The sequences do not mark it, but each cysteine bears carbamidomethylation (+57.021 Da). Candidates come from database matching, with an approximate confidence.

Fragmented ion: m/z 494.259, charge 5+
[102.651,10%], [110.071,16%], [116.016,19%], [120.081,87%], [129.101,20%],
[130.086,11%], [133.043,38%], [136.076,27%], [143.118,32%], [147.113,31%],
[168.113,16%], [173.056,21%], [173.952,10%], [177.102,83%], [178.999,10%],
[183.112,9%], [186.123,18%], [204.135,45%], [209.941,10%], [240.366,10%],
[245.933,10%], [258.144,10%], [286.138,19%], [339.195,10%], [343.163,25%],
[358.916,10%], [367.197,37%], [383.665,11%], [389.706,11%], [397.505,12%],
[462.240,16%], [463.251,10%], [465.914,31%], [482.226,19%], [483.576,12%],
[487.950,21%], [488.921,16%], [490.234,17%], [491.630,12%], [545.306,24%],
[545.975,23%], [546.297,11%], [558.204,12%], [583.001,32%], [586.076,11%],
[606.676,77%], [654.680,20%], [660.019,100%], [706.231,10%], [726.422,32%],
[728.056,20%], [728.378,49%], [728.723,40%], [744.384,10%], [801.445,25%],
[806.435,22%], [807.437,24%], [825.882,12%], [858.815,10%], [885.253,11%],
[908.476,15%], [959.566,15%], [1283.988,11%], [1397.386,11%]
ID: DGLGFCALIHRHRPELIDYGK, probability 99%
PTMs: only the fixed ones
Calculated mass: 2466.2590 Da
Source protein: Alpha-actinin-1 (ACTN1, P12814)
Location: 175-195
Protein's organism: Homo sapiens
Stretches of unproven order: D1-G2, I9-I17
Fragment matches: 660.019 y(16)³⁺, 120.081 imm. F, 606.676 y(15)³⁺, 204.135 y(2), 133.043 imm. C(cam), 367.197 y(3), 583.001 y(14)³⁺, 147.113 y(1), 136.076 imm. Y, 343.163 b(4), 545.306 y(13)³⁺, 173.056 b(2), 129.101 y(1)-H2O, 728.056 y(18)³⁺, 286.138 b(3), 482.226 y(4), 186.123 y(2)-H2O, 490.234 b(5), 110.071 imm. H, 130.086 y(1)-NH3, 258.144 a(3)

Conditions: This one is from Homo sapiens. The sample was digested using trypsin. The method of fragmentation was HCD.